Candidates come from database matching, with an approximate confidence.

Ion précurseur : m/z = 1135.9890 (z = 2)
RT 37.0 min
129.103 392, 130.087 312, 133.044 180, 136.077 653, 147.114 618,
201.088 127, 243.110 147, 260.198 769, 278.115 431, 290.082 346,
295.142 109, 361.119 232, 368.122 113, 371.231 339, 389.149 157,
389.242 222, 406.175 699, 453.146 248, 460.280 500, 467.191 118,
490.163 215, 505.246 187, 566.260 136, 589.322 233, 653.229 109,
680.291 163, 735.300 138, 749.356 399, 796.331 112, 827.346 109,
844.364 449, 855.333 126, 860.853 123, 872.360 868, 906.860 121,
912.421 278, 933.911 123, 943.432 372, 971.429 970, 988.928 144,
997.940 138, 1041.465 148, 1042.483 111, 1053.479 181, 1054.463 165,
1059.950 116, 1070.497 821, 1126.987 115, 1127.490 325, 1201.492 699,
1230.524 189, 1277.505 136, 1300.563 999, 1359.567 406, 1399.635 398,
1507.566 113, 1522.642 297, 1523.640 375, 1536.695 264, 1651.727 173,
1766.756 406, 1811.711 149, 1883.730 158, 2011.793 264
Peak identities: 147.114 (y1+) | 260.198 (y2+) | 389.242 (y3+) | 460.280 (y4+) | 589.322 (y5+) | 749.356 (y6+) | 912.421 (y7+) | 1041.465 (y8+) | 1201.492 (y9+) | 1300.563 (y10+) | 1399.635 (y11+) | 1536.695 (y12+) | 1651.727 (y13+) | 1766.756 (y14+) | 1054.463 (y17++) | 278.115 (b2+) | 406.175 (b3+) | 505.246 (b4+) | 735.300 (b6+) | 872.360 (b7+) | 971.429 (b8+) | 1070.497 (b9+) | 1230.524 (b10+) | 1359.567 (b11+) | 680.291 (b11++) | 1522.642 (b12+) | 1811.711 (b14+) | 2011.793 (b16+) | 129.103 (y1-H2O+) | 130.087 (y1-NH3+) | 371.231 (y3-H2O+) | 988.928 (y16-NH3++) | 389.149 (b3-NH3+) | 855.333 (b7-NH3+) | 1053.479 (b9-NH3+) | 844.364 (a7+) | 943.432 (a8+) | 1126.987 (precursor-H2O++) | 1127.490 (precursor-NH3++) | 201.088 (int(EA)) | 243.110 (int(NQ)) | 290.082 (int(C(cam)E)) | 361.119 (int(C(cam)EA)) | 368.122 (int(DDH)) | 453.146 (int(C(cam)EY)) | 467.191 (int(VDDH)) | 490.163 (int(C(cam)EAE)) | 133.044 (Imm-C(cam)) | 136.077 (Imm-Y) | 1523.640 (b12+ iso1)
Rank 1: YNQVDDHVVC(cam)EYC(cam)EAEIK
How sure: confident, 99%
Modifications: carbamidomethylation on C10 and carbamidomethylation on C13
Monoisotopic mass: 2269.9620 Da
Precursor mass error: +0.6 ppm
Cleavages seen: 17 of 17
Observed mass: 2269.963 Da
Stretches of unproven order: none

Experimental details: Proteins were subjected to digestion with trypsin. Fragmentation: HCD; instrument: Orbitrap Exploris 480.